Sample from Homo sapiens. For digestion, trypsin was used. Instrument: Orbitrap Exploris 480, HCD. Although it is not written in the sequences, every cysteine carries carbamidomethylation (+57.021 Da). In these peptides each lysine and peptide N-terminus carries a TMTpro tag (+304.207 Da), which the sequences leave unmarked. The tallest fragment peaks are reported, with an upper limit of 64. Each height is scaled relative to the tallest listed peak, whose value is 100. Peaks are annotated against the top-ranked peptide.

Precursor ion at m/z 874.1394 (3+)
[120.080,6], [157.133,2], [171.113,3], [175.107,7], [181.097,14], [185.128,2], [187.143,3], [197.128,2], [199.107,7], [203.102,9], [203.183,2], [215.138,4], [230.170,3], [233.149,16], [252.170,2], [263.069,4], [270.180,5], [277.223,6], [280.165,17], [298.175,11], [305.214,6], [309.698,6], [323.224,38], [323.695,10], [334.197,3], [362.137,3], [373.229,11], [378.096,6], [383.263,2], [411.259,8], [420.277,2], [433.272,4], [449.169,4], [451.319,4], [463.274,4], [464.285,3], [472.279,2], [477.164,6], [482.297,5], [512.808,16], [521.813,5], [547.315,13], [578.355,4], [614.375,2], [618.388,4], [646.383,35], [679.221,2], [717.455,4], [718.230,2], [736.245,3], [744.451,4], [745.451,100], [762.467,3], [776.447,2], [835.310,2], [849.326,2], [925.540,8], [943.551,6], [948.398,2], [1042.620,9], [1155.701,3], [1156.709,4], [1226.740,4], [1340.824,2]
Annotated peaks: 157.133 is int(LA-CO) | 171.113 is int(LG) | 175.107 is int(TT-CO) | 181.097 is int(PT-H2O) | 185.128 is int(LA) | 197.128 is int(VP) | 199.107 is int(PT) | 203.102 is int(TT) | 215.138 is y2-H2O | 233.149 is y2 | 263.069 is int(DM[+15.9949]) | 280.165 is int(VPT-H2O) | 298.175 is int(VPT) | 305.214 is tag ion | 334.197 is y3 | 362.137 is int(VDM[+15.9949]) | 378.096 is int(DM[+15.9949]D) | 411.259 is int(PTVL) | 433.272 is b1 | 477.164 is int(DVDM[+15.9949]) | 482.297 is int(PTVLA) | 547.315 is b2 | 618.388 is a3 | 646.383 is b3 | 717.455 is a4 | 745.451 is b4 | 925.540 is b6-H2O | 943.551 is b6 | 1042.620 is b7 | 1155.701 is b8 | 1156.709 is b8 iso1 | 1226.740 is b9
Ranked matches:
- QNVVPTVLALGSDVDM[+15.9949]DVLTTL	0.90
PTMs: oxidation on M16; Chemical formula: C108[13C]7H195N25[15N]2O39S; Calculated mass: 2619.4002 Da; Error: -1.5 ppm; Share of listed intensity explained: 67%; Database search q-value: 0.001; Taxon: Homo sapiens; Peptide ends: one end was not made by the enzyme; Residues whose order the peaks leave open: P5-T6, L10-L19, T21-L22